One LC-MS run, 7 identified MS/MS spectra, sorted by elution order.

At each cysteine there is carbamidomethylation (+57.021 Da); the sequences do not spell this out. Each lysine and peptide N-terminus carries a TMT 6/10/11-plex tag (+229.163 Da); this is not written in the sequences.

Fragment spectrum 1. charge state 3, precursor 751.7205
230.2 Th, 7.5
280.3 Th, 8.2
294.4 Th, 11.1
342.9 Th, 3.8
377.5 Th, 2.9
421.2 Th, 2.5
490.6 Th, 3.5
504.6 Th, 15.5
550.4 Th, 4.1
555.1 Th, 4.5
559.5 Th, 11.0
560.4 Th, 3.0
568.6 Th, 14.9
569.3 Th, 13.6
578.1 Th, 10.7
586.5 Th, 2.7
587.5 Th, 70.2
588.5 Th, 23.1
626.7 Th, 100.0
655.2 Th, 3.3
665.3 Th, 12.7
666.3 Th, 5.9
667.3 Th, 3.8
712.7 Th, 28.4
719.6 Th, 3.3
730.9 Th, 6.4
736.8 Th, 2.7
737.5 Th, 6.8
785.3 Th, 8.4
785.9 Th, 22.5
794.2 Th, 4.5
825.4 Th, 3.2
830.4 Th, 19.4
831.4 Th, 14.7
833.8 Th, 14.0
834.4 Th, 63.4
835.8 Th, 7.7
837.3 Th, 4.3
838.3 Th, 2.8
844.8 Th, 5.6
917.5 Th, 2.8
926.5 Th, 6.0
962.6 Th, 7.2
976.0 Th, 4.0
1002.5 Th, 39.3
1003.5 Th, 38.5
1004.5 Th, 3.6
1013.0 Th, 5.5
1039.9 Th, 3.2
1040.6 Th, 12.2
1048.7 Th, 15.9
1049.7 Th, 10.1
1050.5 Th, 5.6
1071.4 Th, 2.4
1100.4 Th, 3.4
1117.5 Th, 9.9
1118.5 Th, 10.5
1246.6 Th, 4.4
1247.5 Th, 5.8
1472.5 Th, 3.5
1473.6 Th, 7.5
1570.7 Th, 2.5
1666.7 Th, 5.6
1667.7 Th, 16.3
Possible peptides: {"KPPPEEN[+0.9840]GDYTYVER": "almost certain"}
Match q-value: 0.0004
From protein: Alpha-ketoglutarate-dependent dioxygenase alkB homolog 3 (ALKBH3, Q96Q83)
Measured neutral mass: 2252.140 Da
Fragment ions:
ion	m/z
y6	830.4
y8	1002.5
y9	1117.5
y10	1246.6
y12	1472.5
y12^2	736.8
y14	1666.7
y14^2	833.8
b1	587.5
b1^2	294.4
b2^2	342.9
b5^2	504.6
b6^2	569.3
b7^2	626.7
b8^2	655.2
b9^2	712.7
b10^2	794.2
b11^2	844.8
b14^2	1039.9
y9-H2O^2	550.4
y9^2 or a1	559.5
b1 13C	588.5

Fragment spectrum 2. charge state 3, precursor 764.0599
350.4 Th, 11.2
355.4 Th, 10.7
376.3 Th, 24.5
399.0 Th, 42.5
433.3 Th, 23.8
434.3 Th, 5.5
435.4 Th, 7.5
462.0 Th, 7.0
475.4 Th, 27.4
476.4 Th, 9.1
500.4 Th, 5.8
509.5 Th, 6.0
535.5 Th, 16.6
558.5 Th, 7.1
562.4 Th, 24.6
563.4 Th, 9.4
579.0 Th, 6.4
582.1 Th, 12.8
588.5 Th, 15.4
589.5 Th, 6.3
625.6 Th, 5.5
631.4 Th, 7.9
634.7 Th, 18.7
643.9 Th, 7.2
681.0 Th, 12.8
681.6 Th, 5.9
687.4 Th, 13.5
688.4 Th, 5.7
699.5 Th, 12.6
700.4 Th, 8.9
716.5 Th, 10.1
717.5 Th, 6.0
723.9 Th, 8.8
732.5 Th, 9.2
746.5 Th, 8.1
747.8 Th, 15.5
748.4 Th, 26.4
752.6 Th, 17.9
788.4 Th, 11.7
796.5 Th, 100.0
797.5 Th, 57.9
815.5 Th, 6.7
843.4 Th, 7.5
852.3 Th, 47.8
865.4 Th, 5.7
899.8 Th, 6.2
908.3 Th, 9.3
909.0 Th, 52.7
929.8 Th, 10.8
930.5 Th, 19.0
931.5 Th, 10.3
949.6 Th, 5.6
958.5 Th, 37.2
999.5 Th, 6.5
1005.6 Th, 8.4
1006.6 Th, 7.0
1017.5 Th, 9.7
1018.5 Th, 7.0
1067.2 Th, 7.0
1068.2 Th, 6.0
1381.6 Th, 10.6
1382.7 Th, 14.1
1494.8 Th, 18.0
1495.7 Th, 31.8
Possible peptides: {"NLTEQN[+0.9840]SYSNIPHEGK": "highly likely"}
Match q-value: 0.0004
Measured neutral mass: 2289.158 Da
Fragment ions:
ion	m/z
y1	376.3
y2	433.3
y3	562.4
y4	699.5
y4^2	350.4
y5	796.5
y5^2	399.0
y10^2	681.0
y12^3	535.5
b3	558.5
b4	687.4
b5	815.5
b6	930.5
b7	1017.5
b9^2	634.7
b10	1381.6
b11	1494.8
b11^2	747.8
b14^2	929.8
y7-H2O	1005.6
b7-H2O	999.5
b8-H2O^2	582.1
b9-H2O^2	625.6
y2 13C	434.3
y3 13C	563.4
b4 13C	688.4
y5 13C	797.5
b6 13C	931.5
b7 13C	1018.5

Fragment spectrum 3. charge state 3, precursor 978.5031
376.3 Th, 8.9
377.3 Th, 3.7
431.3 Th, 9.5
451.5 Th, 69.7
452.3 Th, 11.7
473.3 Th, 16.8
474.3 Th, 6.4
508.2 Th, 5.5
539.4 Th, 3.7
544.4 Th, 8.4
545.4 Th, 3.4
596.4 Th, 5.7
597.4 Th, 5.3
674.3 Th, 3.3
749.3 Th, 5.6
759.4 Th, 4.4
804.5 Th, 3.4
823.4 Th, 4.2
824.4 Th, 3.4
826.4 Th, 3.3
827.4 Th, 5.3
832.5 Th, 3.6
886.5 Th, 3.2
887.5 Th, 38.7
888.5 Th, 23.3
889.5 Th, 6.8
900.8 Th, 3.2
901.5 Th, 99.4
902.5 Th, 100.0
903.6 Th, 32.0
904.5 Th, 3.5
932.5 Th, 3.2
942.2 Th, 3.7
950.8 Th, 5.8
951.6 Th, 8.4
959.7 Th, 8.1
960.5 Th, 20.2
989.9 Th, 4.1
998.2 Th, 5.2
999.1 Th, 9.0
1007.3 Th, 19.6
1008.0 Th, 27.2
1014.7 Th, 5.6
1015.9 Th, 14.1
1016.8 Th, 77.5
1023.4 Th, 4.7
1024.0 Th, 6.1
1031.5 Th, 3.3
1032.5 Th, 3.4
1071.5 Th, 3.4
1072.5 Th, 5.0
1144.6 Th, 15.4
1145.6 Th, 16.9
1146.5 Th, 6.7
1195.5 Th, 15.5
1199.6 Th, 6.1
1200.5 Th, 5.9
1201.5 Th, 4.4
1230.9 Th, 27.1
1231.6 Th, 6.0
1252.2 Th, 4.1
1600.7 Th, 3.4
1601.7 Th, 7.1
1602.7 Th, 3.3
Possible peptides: {"SNPGSSQPSGAGTSNSGSGALPPYAPK picked at isotope +2": "highly likely"}
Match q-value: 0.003
From protein: Zinc finger CCCH domain-containing protein 6 (ZC3H6, P61129)
Measured neutral mass: 2932.487 Da (M+2 peak)
Fragment ions:
ion	m/z
y1	376.3
y2	473.3
y3	544.4
y5	804.5
y6	901.5
y6^2	451.5
y7	1014.7
y17^2	902.5
b2	431.3
b6	759.4
b7	887.5
b9	1071.5
b11	1199.6
b16^2	823.4
b20^2	959.7
b21^2	1015.9
b18-H2O^2	886.5
y2 13C	474.3
y3 13C	545.4
b7 13C	888.5

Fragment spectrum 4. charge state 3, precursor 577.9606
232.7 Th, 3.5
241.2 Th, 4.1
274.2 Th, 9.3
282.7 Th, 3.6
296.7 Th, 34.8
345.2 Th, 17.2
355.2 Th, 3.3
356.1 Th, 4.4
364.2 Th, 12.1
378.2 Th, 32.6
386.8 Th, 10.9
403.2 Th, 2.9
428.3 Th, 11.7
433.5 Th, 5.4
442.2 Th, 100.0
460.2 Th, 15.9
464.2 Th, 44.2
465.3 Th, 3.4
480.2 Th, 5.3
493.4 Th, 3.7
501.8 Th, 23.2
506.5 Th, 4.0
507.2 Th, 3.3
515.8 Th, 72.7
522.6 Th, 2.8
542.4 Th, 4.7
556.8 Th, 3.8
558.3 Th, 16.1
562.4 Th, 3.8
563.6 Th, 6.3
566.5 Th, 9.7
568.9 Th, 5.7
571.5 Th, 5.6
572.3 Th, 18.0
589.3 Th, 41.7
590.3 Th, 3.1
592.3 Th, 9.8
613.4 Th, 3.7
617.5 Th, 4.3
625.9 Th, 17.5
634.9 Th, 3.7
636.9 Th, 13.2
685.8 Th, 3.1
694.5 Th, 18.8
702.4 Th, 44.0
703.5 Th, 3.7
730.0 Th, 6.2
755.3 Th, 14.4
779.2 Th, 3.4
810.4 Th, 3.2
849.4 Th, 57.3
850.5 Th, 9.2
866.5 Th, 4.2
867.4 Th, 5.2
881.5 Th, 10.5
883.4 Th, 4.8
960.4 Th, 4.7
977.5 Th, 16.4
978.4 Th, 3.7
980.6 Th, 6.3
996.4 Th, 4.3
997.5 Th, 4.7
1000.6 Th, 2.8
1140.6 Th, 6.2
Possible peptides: {"D[-18.0106]HQYQFLEDAVR": "highly likely"}
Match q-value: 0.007
From protein: Transcription intermediary factor 1-beta (TRIM28, Q13263)
Measured neutral mass: 1730.860 Da
Fragment ions:
ion	m/z
y2	274.2
y3	345.2
y4	460.2
y5	589.3
y6	702.4
y7	849.4
y8	977.5
y9	1140.6
y10^2	634.9
b2	464.2
b2^2	232.7
b3	592.3
b3^2	296.7
b4	755.3
b4^2	378.2
b5	883.4
b6^2	515.8
b8^2	636.9
b10^2	730.0
y8-NH3	960.4
y10-H2O^2	625.9
b5-NH3	866.5
b5^2 or y4-H2O	442.2
b9^2 or y11-H2O^2	694.5
b2 13C	465.3
y5 13C	590.3
y7 13C	850.5
y8 13C	978.4

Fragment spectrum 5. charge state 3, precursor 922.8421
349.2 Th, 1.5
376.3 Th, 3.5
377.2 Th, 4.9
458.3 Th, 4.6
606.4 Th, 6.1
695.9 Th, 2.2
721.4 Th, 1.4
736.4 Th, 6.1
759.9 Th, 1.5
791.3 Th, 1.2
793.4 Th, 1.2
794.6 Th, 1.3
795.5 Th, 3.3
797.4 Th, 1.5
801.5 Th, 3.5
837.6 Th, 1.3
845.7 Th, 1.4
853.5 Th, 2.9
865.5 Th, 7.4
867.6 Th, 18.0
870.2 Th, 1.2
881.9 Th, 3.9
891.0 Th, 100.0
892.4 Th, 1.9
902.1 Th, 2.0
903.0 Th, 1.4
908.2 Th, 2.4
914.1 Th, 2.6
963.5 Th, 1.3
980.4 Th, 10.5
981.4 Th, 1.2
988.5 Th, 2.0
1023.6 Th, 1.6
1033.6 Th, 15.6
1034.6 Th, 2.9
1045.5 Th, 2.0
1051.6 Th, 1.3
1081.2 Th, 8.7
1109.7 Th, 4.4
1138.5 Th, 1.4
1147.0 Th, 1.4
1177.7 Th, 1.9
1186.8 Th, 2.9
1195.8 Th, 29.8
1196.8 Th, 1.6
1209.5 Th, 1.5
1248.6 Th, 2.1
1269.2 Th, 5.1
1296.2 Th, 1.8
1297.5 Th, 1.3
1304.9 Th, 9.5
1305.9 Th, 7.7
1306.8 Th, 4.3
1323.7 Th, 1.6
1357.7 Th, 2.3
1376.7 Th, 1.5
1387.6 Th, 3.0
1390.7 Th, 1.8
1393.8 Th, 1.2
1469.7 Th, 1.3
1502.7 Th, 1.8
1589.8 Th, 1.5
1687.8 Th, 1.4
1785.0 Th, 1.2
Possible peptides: {"FPSTETATLAQKPSQDTEK": "almost certain"}
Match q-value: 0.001
From protein: Protein PRRC2C (PRRC2C, Q9Y520)
Measured neutral mass: 2765.504 Da
Fragment ions:
ion	m/z
y1	376.3
y3	606.4
y7	1033.6
y8^2	695.9
y10^2	795.5
y16^3	736.4
y18^2	1195.8
b1	377.2
b10	1248.6
b12^2	867.6
b16^2	1081.2
y14-NH3^2	980.4
y18-H2O^2	1186.8
y7 13C	1034.6

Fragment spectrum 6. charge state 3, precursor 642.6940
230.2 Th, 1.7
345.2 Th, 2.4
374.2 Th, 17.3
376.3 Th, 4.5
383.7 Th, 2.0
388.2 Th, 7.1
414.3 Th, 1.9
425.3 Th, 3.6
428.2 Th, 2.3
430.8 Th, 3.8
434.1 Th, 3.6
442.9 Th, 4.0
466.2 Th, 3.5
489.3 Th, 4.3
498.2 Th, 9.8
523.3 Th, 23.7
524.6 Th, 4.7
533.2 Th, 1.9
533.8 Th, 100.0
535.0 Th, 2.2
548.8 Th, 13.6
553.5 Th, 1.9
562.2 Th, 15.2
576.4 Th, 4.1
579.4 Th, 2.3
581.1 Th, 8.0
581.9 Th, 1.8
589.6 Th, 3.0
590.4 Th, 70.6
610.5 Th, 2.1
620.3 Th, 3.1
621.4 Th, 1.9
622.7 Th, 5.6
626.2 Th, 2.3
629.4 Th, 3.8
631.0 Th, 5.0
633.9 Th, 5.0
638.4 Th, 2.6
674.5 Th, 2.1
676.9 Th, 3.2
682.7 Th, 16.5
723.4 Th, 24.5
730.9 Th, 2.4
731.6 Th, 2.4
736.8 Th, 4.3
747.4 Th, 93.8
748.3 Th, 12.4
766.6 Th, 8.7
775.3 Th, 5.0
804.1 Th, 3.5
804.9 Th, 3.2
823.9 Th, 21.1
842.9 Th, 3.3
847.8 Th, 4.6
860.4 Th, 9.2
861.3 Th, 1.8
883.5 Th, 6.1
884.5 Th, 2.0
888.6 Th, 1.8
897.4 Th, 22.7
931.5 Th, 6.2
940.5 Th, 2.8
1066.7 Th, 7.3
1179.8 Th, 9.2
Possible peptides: {"PTPIQTQAIPAIM[+15.9949]SGR": "almost certain"}
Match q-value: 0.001
From protein: Probable ATP-dependent RNA helicase DDX46 (DDX46, Q7L014)
Measured neutral mass: 1925.060 Da
Fragment ions:
ion	m/z
y4	466.2
y5	579.4
y7	747.4
y7^2	374.2
y8	860.4
y8^2	430.8
y9	931.5
y11^2	581.1
b2	428.2
b4	638.4
b5	766.6
b7^2	498.2
b8	1066.7
b8^2	533.8
b9	1179.8
b9^2	590.4
b11^2	674.5
y5-NH3	562.2
b4-H2O	620.3
a4	610.5
y7 13C	748.3
y8 13C	861.3

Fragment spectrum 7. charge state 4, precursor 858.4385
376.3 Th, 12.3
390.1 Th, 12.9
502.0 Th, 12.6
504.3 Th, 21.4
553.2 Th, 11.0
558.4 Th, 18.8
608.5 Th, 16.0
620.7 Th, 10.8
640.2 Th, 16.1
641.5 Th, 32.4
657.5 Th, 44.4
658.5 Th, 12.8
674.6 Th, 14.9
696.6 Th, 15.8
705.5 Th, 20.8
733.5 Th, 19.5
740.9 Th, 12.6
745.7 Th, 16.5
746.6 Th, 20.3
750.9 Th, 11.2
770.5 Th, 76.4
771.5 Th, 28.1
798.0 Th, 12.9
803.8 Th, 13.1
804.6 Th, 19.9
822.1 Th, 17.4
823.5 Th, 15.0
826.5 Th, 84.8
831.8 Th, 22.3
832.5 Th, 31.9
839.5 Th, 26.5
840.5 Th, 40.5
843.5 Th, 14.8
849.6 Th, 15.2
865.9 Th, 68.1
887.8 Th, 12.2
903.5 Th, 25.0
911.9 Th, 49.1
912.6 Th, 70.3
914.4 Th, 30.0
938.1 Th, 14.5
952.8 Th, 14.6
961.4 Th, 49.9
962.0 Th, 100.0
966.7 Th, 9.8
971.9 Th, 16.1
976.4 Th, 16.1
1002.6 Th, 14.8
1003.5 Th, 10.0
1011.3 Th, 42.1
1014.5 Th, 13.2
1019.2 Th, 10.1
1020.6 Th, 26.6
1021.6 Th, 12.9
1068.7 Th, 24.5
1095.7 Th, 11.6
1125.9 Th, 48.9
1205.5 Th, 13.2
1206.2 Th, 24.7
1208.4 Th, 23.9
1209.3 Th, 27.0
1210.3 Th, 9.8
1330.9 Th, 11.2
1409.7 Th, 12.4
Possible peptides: {"TINVLSYCNDVVCGDHIIISGHNDQK picked at isotope +1": "almost certain"}
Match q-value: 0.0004
From protein: Protein Atg16l2 (ATG16L2, Q8NAA4)
Measured neutral mass: 3429.725 Da (M+1 peak)
Fragment ions:
ion	m/z
y1	376.3
y2	504.3
y4	733.5
y7	1014.5
y14^2	911.9
y14^3	608.5
y15^2	961.4
y15^3	641.5
y16^2	1011.3
y16^3	674.6
y17^2	1068.7
y18^2	1125.9
y18^3	750.9
y19^2	1205.5
y21^2	1330.9
b3	558.4
b4	657.5
b5	770.5
b7	1020.6
b10	1409.7
b17^2	1095.7
b23^3	938.1
b24^3	976.4
b6-H2O	839.5
b6-NH3	840.5
b4 13C	658.5
b5 13C	771.5
b7 13C	1021.6

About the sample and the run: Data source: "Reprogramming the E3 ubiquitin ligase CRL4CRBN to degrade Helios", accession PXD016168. The sample was taken from Homo sapiens. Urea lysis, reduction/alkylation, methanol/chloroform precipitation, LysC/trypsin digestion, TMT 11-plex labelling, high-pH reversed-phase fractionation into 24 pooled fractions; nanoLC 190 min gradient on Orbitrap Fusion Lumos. Proteolytic enzyme: trypsin. Precursors were fragmented using CID; instrument: Orbitrap Fusion Lumos. Fragments were measured at unit resolution, so match them within 0.5 m/z.